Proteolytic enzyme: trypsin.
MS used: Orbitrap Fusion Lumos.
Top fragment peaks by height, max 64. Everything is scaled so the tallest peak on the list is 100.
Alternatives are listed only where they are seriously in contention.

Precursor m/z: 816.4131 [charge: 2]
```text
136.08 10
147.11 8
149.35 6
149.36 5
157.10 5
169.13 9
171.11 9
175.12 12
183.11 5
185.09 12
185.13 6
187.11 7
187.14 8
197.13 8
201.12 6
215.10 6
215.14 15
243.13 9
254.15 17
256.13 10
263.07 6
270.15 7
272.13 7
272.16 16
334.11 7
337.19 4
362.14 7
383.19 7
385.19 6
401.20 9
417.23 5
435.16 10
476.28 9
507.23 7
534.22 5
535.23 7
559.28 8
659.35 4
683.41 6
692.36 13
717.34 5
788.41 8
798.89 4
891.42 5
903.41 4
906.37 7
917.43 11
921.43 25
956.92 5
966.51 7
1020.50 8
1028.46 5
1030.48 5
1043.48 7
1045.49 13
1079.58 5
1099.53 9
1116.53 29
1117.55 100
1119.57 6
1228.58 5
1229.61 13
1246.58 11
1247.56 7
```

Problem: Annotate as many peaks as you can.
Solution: 175.12 is y1, 417.23 is y3, 659.35 is y5, 917.43 is y7, 1045.49 is y8, 1116.53 is y9, 1229.61 is y10, 171.11 is b2, 1028.46 is y8-NH3, 385.19 is b4-H2O

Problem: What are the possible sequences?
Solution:
- IGMTLAQEEELQNR [highly likely]
- IGTMLAQEEELQNR [less likely]